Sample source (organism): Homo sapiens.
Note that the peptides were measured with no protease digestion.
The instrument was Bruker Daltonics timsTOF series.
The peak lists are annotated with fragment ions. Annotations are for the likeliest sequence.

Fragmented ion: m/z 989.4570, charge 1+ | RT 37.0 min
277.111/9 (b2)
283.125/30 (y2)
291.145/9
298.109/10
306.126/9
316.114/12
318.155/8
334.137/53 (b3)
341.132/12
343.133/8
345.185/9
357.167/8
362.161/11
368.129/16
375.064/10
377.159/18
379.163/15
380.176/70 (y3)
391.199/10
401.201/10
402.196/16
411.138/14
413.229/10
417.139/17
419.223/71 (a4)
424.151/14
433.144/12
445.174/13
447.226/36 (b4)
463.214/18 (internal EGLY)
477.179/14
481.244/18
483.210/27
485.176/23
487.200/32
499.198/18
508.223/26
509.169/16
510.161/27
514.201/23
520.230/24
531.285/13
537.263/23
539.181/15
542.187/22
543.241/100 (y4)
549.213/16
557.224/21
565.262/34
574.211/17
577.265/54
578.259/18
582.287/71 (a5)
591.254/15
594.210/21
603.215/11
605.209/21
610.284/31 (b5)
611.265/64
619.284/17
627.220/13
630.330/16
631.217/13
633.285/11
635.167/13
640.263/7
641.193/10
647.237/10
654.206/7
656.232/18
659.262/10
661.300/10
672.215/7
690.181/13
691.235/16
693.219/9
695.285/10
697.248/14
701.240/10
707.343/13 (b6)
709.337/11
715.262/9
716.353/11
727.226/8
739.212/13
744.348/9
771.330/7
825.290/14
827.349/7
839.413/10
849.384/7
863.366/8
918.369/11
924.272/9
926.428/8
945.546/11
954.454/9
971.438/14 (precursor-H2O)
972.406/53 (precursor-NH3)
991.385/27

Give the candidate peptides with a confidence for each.
FEGLYPTY
Chance of being right: 99%
Lower-ranked matches: -

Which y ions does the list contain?
y2, y3 and y4.